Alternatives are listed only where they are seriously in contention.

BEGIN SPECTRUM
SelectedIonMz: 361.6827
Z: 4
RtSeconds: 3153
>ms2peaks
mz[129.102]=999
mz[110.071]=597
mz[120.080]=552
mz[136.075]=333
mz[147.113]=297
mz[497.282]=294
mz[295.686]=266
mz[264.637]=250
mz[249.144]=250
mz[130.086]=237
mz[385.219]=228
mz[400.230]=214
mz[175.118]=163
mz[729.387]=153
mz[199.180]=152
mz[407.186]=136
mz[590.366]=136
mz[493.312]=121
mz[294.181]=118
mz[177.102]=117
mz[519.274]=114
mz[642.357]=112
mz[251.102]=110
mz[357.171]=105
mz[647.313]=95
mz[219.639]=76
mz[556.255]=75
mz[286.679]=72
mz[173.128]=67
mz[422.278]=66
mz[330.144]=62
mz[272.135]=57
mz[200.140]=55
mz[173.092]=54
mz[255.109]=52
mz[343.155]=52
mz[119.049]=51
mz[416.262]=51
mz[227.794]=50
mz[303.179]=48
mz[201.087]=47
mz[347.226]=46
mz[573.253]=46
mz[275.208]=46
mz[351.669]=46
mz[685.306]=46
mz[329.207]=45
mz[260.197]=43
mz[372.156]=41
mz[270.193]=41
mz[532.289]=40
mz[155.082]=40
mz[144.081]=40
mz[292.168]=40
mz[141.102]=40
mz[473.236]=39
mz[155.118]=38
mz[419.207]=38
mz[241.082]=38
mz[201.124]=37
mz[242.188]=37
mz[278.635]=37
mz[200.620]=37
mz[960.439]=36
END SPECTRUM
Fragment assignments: y(1) (147.11) | y(2) (260.20) | y(3) (347.23) | b(2) (272.14) | b(3) (419.21) | b(4) (556.26) | b(4)++ (278.64) | b(5) (685.31) | b(5)++ (343.16) | b(6)++ (407.19) | b(7) (960.44) | y(1)-H2O (129.10) | y(1)-NH3 (130.09) | y(2)-H2O (242.19) | b(2)-NH3 (255.11) | Imm-H (110.07) | Imm-F (120.08)
Sequence: DRFHEQFHSLK, almost certain, 99%
Formula: C65H94N20O18
Error: -2.6 ppm
Cleavages seen: 9 of 10
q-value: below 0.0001
Protein's organism: Mus musculus
Observed mass: 1442.702 Da
Order taken from the database: D1-R2

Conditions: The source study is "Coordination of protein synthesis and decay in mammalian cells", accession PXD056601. Material from Mus musculus was analysed. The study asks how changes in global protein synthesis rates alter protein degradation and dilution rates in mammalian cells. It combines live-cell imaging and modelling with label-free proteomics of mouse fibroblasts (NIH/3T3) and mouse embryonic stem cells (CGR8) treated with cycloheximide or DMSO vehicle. Protein cleavage by trypsin. The mass spectrometer used was Orbitrap Exploris 480, with HCD as the fragmentation method.